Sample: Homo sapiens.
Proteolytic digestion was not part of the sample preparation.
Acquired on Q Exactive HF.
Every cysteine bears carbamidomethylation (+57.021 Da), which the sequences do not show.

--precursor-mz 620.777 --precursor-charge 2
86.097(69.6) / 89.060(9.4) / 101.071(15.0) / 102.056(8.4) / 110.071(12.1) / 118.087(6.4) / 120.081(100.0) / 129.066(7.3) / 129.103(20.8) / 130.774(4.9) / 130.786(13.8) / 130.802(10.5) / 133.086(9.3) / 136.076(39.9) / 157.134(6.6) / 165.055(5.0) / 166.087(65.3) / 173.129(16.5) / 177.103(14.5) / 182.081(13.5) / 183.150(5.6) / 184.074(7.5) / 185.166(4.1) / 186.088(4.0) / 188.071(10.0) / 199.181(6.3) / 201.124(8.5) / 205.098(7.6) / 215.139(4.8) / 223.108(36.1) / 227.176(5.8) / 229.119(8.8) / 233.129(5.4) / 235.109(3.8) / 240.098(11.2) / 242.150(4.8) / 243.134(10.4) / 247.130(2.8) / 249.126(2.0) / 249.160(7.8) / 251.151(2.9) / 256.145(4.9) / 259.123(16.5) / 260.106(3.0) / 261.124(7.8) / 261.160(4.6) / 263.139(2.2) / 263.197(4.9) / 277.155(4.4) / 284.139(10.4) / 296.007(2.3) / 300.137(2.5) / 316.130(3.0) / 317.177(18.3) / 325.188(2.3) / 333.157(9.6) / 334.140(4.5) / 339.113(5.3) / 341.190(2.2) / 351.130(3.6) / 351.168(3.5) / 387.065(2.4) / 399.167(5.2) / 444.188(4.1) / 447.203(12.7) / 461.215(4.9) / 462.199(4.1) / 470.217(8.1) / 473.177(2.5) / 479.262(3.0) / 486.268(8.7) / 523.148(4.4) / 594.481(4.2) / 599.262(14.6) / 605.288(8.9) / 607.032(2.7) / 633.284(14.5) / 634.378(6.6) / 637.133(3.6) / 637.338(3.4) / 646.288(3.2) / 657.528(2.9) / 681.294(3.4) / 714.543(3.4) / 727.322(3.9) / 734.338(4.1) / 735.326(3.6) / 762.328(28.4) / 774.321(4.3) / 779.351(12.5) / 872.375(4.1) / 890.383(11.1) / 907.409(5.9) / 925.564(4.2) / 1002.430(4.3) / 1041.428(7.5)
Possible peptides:
#1 YPWWEQQGF (prob. 99%)
Elemental formula: C62H73N13O15 | Calculated mass: 1239.5349 Da | Source protein: Valine--tRNA ligase (VARS1, P26640) | Residues: 310-318 | Order taken from the database: Y1-P2
Peak assignments:
101.07  imm Q
102.06  imm E
120.08  imm F
136.08  imm Y
166.09  y1+
205.10  y2-H2O+
223.11  y2+
233.13  a2+
261.12  b2+
333.16  y3-H2O+
334.14  y3-NH3+
351.17  y3+
444.19  int. WEQ
447.20  b3+
461.22  y4-H2O+
462.20  y4-NH3+
470.22  int. PWW
599.26  int. PWWE
605.29  a4+
633.28  b4+
727.32  int. PWWEQ
762.33  b5+
872.38  b6-H2O+
890.38  b6+